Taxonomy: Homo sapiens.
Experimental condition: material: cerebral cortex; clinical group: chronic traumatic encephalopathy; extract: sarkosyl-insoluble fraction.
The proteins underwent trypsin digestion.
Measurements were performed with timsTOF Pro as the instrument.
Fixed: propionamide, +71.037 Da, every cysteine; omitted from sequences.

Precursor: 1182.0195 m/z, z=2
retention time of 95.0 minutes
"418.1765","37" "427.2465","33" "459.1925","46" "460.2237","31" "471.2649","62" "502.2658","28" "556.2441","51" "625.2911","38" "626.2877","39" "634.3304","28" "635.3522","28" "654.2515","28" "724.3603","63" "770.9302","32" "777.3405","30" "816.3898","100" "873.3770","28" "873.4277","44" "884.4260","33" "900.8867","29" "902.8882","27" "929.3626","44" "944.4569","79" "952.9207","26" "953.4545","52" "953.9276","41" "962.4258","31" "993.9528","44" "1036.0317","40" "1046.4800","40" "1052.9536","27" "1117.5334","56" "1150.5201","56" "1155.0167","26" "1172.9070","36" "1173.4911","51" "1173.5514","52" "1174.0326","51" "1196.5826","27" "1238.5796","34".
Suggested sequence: AGQSDPFLGMIM[Oxidation]GLGGGM[Oxidation]DFDSK [about even]
Neutral mass: 2362.024 Da
What each peak is: y9 (929.3626), y18++ (952.9207), b5 (459.1925), b6 (556.2441), b8 (816.3898), b11 (1117.5334), precursor-NH3++ (1173.4911)